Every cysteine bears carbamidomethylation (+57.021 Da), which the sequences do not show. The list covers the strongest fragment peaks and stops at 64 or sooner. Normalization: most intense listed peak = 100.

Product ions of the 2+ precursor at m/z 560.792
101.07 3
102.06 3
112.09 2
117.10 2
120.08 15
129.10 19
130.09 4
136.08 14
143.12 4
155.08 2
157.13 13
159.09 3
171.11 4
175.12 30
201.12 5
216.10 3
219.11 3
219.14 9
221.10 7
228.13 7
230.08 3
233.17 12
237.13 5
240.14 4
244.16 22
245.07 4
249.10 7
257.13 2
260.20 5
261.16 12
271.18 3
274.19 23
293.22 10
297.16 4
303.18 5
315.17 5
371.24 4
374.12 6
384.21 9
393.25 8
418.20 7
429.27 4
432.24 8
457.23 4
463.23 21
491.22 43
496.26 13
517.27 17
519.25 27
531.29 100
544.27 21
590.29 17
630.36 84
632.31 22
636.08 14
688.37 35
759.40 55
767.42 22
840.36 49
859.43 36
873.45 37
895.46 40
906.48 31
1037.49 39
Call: (-17.03)-QIEHVINER, 98%
Modified residues: cyclisation to pyroglutamate on the N-terminus; Formula: C48H77N15O16; Bond coverage: 5 of 8; Species: Chlamydomonas reinhardtii; Neutral mass: 1119.569 Da; Order taken from the database: Q1-E3, N7-E8
Peak assignments: immonium Q (101.07), immonium E (102.06), immonium R-NH3 (112.09), y1 (175.12), y6^2+ (384.21), y3 (418.20), a4 (463.23), b4 (491.22), y8-H2O^2+ (496.26), y4 (531.29), b5 (590.29), y5 (630.36), y6 (767.42)

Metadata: The biological material was derived from Chlamydomonas reinhardtii. Conditions of this sample: material: cells, membrane-enriched pellet; treatment: control (UV-B blocked); time: 16 h; medium: High Salt Medium. Digestion enzyme: trypsin. Run on Q Exactive HF.